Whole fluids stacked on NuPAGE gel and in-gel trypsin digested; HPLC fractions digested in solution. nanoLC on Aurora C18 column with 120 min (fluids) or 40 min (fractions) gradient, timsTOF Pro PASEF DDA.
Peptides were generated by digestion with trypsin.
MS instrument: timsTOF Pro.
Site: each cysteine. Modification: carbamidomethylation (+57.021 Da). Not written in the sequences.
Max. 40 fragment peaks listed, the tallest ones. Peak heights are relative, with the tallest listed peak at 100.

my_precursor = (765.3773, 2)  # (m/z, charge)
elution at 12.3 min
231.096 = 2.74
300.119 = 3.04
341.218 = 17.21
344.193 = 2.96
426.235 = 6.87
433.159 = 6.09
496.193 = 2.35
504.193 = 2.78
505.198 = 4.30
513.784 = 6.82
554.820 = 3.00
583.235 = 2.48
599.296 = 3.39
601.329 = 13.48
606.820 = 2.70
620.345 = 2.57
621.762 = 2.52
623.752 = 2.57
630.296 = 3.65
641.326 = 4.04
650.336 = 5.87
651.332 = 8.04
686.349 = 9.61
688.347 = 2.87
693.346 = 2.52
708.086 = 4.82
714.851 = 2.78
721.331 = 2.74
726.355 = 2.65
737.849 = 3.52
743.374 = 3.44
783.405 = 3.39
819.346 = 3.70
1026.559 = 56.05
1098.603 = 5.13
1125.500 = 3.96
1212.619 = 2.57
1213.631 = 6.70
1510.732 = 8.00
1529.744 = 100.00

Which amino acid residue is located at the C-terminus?
Lysine (K)

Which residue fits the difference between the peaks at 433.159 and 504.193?
The gap amounts to 71.034; the matching residue is alanine (A) at residue mass 71.037.

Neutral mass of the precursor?
1528.740 Da, from (m/z − 1.00728) × 2.

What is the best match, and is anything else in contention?
TESDAPAEKPYPPK
Estimated probability: 0.99

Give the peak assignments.
y3: 341.22
y5: 601.33
y9: 1026.56
y9^2+: 513.78
y11: 1212.62
y11^2+: 606.82
y12^2+: 650.34
y13^2+: 714.85
b2: 231.10
b4: 433.16
b5: 504.19
y12-H2O^2+: 641.33
b3-H2O: 300.12
b6-H2O: 583.24
p: 1529.74
internal PAEK: 426.24
internal PAEKPY: 686.35